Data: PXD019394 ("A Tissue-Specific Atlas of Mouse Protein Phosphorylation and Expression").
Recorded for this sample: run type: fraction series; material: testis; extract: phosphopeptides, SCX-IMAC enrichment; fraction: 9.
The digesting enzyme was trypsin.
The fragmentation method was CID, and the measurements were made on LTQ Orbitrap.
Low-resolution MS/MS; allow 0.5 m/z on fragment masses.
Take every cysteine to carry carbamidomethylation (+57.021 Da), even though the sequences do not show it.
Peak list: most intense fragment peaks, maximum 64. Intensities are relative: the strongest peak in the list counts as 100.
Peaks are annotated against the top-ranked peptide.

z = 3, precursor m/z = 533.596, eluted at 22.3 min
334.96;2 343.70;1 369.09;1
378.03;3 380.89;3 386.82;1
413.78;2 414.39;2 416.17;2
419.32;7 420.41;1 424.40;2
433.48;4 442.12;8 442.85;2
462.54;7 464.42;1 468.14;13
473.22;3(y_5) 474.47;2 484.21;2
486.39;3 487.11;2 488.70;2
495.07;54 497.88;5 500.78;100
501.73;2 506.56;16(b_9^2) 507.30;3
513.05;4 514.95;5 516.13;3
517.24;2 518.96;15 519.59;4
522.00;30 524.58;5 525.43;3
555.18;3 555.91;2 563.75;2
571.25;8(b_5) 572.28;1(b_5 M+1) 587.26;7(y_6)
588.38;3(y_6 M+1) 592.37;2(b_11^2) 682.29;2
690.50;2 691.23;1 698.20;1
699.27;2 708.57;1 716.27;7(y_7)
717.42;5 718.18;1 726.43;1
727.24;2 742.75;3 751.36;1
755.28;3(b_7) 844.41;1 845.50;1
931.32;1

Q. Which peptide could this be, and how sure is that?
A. PSRETPSQENGPTAK (confidence 0.99)

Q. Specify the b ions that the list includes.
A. b5, b7, b9 and b11.